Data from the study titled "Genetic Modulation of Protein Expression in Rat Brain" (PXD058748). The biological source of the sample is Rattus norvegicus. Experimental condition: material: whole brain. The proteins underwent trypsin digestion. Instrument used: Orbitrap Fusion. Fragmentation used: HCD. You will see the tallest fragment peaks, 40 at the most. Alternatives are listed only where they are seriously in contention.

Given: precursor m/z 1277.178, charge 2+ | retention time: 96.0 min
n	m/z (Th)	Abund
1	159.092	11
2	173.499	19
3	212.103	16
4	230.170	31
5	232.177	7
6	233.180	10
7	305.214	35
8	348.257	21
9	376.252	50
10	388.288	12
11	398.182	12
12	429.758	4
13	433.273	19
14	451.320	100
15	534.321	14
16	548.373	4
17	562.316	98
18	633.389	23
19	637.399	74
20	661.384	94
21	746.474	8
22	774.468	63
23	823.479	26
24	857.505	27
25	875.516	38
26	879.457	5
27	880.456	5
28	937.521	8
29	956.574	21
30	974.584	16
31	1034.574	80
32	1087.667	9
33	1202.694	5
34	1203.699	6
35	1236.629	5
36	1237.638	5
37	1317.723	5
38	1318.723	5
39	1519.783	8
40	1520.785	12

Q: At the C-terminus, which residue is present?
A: Residue: lysine (K).

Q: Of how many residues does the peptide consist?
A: 17 residues long.

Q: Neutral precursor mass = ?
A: By the relation M = (m/z − 1.00728) × 2, M is 2552.341 Da.

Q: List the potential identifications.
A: [+304.2071]-AGEVITVLDDSDPNWWK[+304.2071] (99%)

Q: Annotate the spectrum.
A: y1 +K[+304.2071] 451.32; y2 +W 637.40; y3 +W 823.48; y4 +N 937.52; y5 +P 1034.57; y7 +SD 1236.63; b1 +[+304.2071]-A 376.25; b2 +G 433.27; b3 +E 562.32; b4 +V 661.38; b5 +I 774.47; b6 +T 875.52; b7 +V 974.58; b8 +L 1087.67; b9 +D 1202.69; b10 +D 1317.72; b12 +SD 1519.78; b6-H2O 857.51; b7-H2O 956.57; a1 348.26; a3 534.32; a4 633.39; a5 746.47; int(PN) 212.10; int(PNW) 398.18; immonium W 159.09; whole tag 305.21; b9 isotope 1203.70; y7 isotope 1237.64; b10 isotope 1318.72; b12 isotope 1520.79